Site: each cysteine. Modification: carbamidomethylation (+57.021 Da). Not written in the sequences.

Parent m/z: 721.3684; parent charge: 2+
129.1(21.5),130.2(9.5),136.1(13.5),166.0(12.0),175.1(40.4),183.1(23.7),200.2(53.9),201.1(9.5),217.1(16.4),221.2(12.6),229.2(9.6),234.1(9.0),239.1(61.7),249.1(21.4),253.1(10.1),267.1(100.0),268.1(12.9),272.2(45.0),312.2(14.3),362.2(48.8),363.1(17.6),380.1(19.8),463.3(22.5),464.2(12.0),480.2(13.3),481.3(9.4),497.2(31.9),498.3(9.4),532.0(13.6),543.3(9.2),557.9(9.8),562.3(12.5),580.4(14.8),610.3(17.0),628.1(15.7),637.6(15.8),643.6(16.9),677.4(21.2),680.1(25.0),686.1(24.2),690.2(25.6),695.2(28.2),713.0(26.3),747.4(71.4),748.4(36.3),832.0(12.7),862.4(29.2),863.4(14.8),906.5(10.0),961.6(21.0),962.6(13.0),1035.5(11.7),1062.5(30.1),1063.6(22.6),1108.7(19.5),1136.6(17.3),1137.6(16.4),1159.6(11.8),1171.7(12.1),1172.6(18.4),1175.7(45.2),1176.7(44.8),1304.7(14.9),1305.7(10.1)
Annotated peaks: 175.1 = y(1) +R | 312.2 = y(2) +H | 497.2 = y(4) +GQ | 610.3 = y(5) +I | 747.4 = y(6) +H | 862.4 = y(7) +D | 961.6 = y(8) +V | 1062.5 = y(9) +T | 532.0 = y(9)++ | 1175.7 = y(10) +L | 1304.7 = y(11) +E | 267.1 = b(2) +HE | 380.1 = b(3) +L | 481.3 = b(4) +T | 580.4 = b(5) +V | 480.2 = y(4)-NH3 | 249.1 = b(2)-H2O | 362.2 = b(3)-H2O | 463.3 = b(4)-H2O | 562.3 = b(5)-H2O | 677.4 = b(6)-H2O | 239.1 = a(2) | 498.3 = y(4) iso1 | 748.4 = y(6) iso1 | 863.4 = y(7) iso1 | 962.6 = y(8) iso1 | 1063.6 = y(9) iso1 | 1305.7 = y(11) iso1
Top hit: HELTVDHIGQHR
Posterior probability: 99%
Other candidates: none
Mass error: +0.0 ppm
Explained intensity: 54%
Bonds covered: 10 of 11
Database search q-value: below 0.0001
Neutral mass: 1440.722 Da
Order taken from the database: G9-Q10

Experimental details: Origin (species): Mycolicibacterium smegmatis. Experimental condition: material: whole cells; medium: Middlebrook 7H9; time: mid-exponential phase (OD600 0.8); genotype: nagA deletion mutant. Proteolysis: trypsin. The instrument used was Orbitrap Fusion. Fragment m/z values are accurate only to about 0.5.